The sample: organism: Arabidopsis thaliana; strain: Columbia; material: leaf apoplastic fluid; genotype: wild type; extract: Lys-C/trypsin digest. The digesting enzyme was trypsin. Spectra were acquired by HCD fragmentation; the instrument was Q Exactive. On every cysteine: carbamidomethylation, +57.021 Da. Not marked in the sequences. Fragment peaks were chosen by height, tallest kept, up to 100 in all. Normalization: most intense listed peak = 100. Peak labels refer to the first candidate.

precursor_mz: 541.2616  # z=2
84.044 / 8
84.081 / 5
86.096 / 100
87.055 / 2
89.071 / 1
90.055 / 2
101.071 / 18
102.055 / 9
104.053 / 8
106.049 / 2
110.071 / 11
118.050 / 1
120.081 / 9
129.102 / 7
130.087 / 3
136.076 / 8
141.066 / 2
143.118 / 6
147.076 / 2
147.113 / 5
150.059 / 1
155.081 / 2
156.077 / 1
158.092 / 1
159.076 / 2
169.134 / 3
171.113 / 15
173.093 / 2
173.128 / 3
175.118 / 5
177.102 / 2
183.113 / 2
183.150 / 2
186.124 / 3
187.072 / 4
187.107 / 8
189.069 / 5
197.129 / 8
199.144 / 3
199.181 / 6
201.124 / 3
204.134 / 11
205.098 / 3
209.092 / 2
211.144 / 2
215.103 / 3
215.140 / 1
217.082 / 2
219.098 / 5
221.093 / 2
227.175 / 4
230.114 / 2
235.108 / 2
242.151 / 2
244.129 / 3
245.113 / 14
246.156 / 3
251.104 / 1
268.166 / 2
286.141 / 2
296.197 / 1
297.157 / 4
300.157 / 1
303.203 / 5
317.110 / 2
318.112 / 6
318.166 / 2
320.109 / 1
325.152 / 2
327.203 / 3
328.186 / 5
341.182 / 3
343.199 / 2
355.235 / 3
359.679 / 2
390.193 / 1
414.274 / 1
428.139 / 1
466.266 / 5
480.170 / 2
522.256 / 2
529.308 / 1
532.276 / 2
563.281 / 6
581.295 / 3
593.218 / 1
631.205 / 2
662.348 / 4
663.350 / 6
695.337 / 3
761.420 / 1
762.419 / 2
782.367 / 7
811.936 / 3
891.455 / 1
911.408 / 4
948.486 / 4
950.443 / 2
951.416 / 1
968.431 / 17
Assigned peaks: 147.113 (y1) | 204.134 (y2) | 303.203 (y3) | 466.266 (y4) | 581.295 (y5) | 695.337 (y6) | 782.367 (y7) | 911.408 (y8) | 968.431 (y9) | 171.113 (b2) | 300.157 (b3) | 129.102 (y1-H2O) | 130.087 (y1-NH3) | 186.124 (y2-H2O) | 187.107 (y2-NH3) | 563.281 (y5-H2O) | 143.118 (a2) | 159.076 (int. GE-CO) | 187.072 (int. GE) | 217.082 (int. ES) | 317.110 (int. SND) | 480.170 (int. SNDY) | 84.044 (imm E-H2O) | 84.081 (imm K-NH3) | 86.096 (imm L/I) | 87.055 (imm N) | 102.055 (imm E) | 136.076 (imm Y)
Possible sequences:
1. IGESNDYVGK, probability 0.99
Modified residues: none; Theoretical neutral mass: 1080.5088 Da; Error: -0.1 ppm; Bonds covered: 9 of 9; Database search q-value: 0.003; Specificity: one end was not made by the enzyme